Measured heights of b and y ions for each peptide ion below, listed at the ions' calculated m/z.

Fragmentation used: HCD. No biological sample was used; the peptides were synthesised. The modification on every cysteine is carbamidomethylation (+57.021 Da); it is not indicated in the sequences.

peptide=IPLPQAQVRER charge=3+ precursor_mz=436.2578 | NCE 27
175.1190 / 1 [y1]
211.1441 / 13 [b2]
324.2282 / 1 [b3]
344.1985 / 1 [y5++]
379.7170 / 1 [y6++]
443.7463 / 2 [y7++]
492.2727 / 100 [y8++]
548.8147 / 23 [y9++]
559.3311 / 1 [y4]
597.3411 / 57 [y10++]
758.4268 / 1 [y6]
886.4854 / 1 [y7]
983.5381 / 1 [y8]

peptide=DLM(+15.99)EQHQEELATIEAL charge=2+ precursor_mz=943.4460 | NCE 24
132.1019 / 15 [y1]
203.1390 / 8 [y2]
229.1183 / 7 [b2]
332.1816 / 23 [y3]
445.2657 / 11 [y4]
546.3134 / 10 [y5]
578.7324 / 31 [b9++]
635.2744 / 55 [b10++]
670.7930 / 75 [b11++]
721.3168 / 100 [b12++]
777.8589 / 16 [b13++]
842.3802 / 51 [b14++]
877.8987 / 41 [b15++]
1027.4149 / 13 [b8]
1156.4575 / 28 [b9]
1269.5416 / 29 [b10]
1340.5787 / 36 [b11]
1441.6263 / 11 [b12]

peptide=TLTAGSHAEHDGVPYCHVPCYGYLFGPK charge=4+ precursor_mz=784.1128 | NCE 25
215.1390 / 35 [b2]
301.1870 / 2 [y3]
316.1867 / 9 [b3]
560.7545 / 2 [b11++]
589.2653 / 10 [b12++]
601.2892 / 34 [y10++]
611.9373 / 19 [b17+++]
619.9532 / 6 [y15+++]
638.7994 / 18 [b13++]
644.9601 / 25 [b18+++]
650.8234 / 2 [y11++]
781.4243 / 2 [y7]
848.8729 / 5 [b16++]
868.4159 / 5 [b9]
897.4020 / 2 [y23+++]
916.4092 / 16 [y24+++]
917.4023 / 21 [b17++]
929.4262 / 47 [y15++]
940.0882 / 20 [y25+++]
966.9365 / 10 [b18++]
973.7708 / 100 [y26+++]
1007.4711 / 8 [y17++]
1064.9846 / 4 [y18++]
1133.5140 / 2 [y19++]
1201.5710 / 77 [y10]
1276.5917 / 4 [b13]
1300.6394 / 2 [y11]

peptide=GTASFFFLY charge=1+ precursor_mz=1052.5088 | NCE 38
159.0764 / 100 [b2]
182.0812 / 24 [y1]
230.1135 / 21 [b3]
317.1456 / 29 [b4]
464.2140 / 19 [b5]
611.2824 / 7 [b6]

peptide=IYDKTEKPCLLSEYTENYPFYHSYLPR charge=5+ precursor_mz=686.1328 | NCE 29
175.1190 / 3 [y1]
272.1717 / 11 [y2]
277.1547 / 7 [b2]
385.2558 / 4 [y3]
386.7086 / 7 [y6++]
392.1816 / 5 [b3]
393.8697 / 9 [y9+++]
448.2242 / 1 [y10+++]
468.2403 / 7 [y7++]
520.2766 / 3 [b4]
541.7745 / 10 [y8++]
548.3191 / 5 [y4]
562.9352 / 1 [y13+++]
568.2762 / 1 [b9++]
590.3009 / 100 [y9++]
614.6378 / 5 [b15+++]
617.2897 / 1 [y14+++]
621.3243 / 2 [b5]
624.8183 / 2 [b10++]
635.3511 / 19 [y5]
671.8326 / 20 [y10++]
681.3603 / 8 [b11++]
724.8763 / 5 [b12++]
728.8541 / 19 [y11++]
750.0208 / 1 [b18+++]
750.3668 / 8 [b6]
772.4100 / 17 [y6]
789.3976 / 24 [b13++]
793.3754 / 10 [y12++]
843.8992 / 6 [y13++]
870.9293 / 8 [b14++]
878.4618 / 3 [b7]
921.4531 / 4 [b15++]
935.4734 / 10 [y7]
985.9744 / 3 [b16++]
1042.9958 / 5 [b17++]
1082.5417 / 4 [y8]
1146.5522 / 1 [y18++]
1179.5946 / 12 [y9]
1248.6293 / 1 [b10]
1361.7134 / 1 [b11]

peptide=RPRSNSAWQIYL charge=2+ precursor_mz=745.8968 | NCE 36
132.1019 / 18 [y1]
295.1652 / 17 [y2]
385.2068 / 14 [b7++]
478.2465 / 17 [b8++]
542.2758 / 100 [b9++]
598.8178 / 26 [b10++]
680.3495 / 14 [b11++]
955.4857 / 19 [b8]
1083.5443 / 13 [b9]

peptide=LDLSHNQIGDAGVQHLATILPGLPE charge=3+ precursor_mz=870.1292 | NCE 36
148.0604 / 2 [y1]
229.1183 / 1 [b2]
245.1132 / 100 [y2]
342.2024 / 1 [b3]
358.1973 / 1 [y3]
512.2715 / 6 [y5]
547.2673 / 1 [b10++]
566.2933 / 4 [b5]
611.2966 / 1 [b12++]
625.3555 / 1 [y6]
680.3362 / 5 [b6]
724.8600 / 1 [b14++]
793.3895 / 13 [b15++]
808.3948 / 8 [b7]
849.9315 / 8 [b16++]
885.4501 / 9 [b17++]
921.4789 / 6 [b8]
935.9739 / 5 [b18++]
978.5003 / 2 [b9]
992.5160 / 2 [b19++]
1049.0580 / 1 [b20++]
1093.5272 / 5 [b10]
1164.5643 / 2 [b11]
1221.5858 / 2 [b12]
1320.6543 / 3 [b13]
1448.7129 / 6 [b14]
1585.7717 / 1 [b15]

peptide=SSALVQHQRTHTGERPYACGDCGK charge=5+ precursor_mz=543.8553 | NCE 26
147.1128 / 13 [y1]
175.0713 / 100 [b2]
246.1084 / 15 [b3]
359.1925 / 12 [b4]
364.1649 / 18 [y3]
514.2022 / 8 [y9++]
622.2774 / 10 [y16+++]
664.9636 / 18 [y17+++]
685.2848 / 18 [y12++]
710.6499 / 26 [y18+++]
735.8087 / 15 [y13++]
753.3361 / 32 [y19+++]
786.3589 / 21 [y20+++]

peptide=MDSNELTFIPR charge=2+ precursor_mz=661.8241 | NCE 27
175.1190 / 10 [y1]
247.0747 / 37 [b2]
272.1717 / 92 [y2]
334.1067 / 9 [b3]
385.2558 / 31 [y3]
448.1497 / 8 [b4]
532.3242 / 41 [y4]
538.7904 / 1 [y9++]
577.1923 / 18 [b5]
633.3719 / 100 [y5]
690.2763 / 6 [b6]
746.4559 / 65 [y6]
791.3240 / 2 [b7]
875.4985 / 24 [y7]
938.3924 / 4 [b8]
989.5414 / 15 [y8]
1051.4764 / 3 [b9]
1076.5735 / 34 [y9]
1191.6005 / 20 [y10]

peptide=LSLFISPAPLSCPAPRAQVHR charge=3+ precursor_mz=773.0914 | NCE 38
175.1190 / 67 [y1]
201.1234 / 38 [b2]
314.2074 / 8 [b3]
461.2758 / 9 [b4]
516.2965 / 14 [y9++]
539.3049 / 7 [y4]
744.8962 / 33 [y13++]
780.4148 / 11 [y14++]
828.9412 / 97 [y15++]
872.4572 / 100 [y16++]
928.9992 / 37 [y17++]
1002.5334 / 17 [y18++]
1003.5482 / 7 [b19++]

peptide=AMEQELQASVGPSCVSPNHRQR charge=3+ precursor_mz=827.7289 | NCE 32
175.1190 / 26 [y1]
203.0849 / 19 [b2]
332.1275 / 18 [b3]
669.3282 / 18 [y11++]
697.8389 / 60 [y12++]
747.3732 / 24 [y13++]
790.8892 / 62 [y14++]
826.4077 / 100 [y15++]
890.4370 / 85 [y16++]
946.9790 / 75 [y17++]
1011.5003 / 33 [y18++]
1075.5297 / 34 [y19++]
1140.0509 / 20 [y20++]

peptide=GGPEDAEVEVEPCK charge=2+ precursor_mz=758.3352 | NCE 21
147.1128 / 5 [y1]
212.1030 / 4 [b3]
307.1435 / 3 [y2]
341.1456 / 16 [b4]
404.1962 / 100 [y3]
456.1725 / 21 [b5]
527.2096 / 18 [b6]
533.2388 / 49 [y4]
632.3073 / 20 [y5]
656.2522 / 24 [b7]
701.3138 / 81 [y12++]
729.8245 / 5 [y13++]
755.3206 / 31 [b8]
761.3498 / 53 [y6]
860.4182 / 38 [y7]
884.3632 / 15 [b9]
983.4316 / 25 [b10]
989.4608 / 34 [y8]
1060.4979 / 25 [y9]
1112.4742 / 39 [b11]
1175.5249 / 23 [y10]
1209.5270 / 1 [b12]
1304.5675 / 3 [y11]
1369.5576 / 3 [b13]

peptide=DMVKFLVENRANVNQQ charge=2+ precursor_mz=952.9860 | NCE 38
147.0764 / 100 [y1]
247.0747 / 60 [b2]
346.1431 / 9 [b3]
621.3065 / 15 [b5]
943.4704 / 15 [y8]
1072.5131 / 20 [y9]
1171.5814 / 23 [y10]
1284.6655 / 27 [y11]
1431.7339 / 22 [y12]

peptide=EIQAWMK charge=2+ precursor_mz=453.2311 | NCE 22
147.1128 / 22 [y1]
243.1339 / 9 [b2]
278.1533 / 42 [y2]
332.1678 / 26 [y5++]
371.1925 / 1 [b3]
388.7098 / 3 [y6++]
464.2326 / 41 [y3]
535.2697 / 100 [y4]
663.3283 / 77 [y5]
776.4124 / 2 [y6]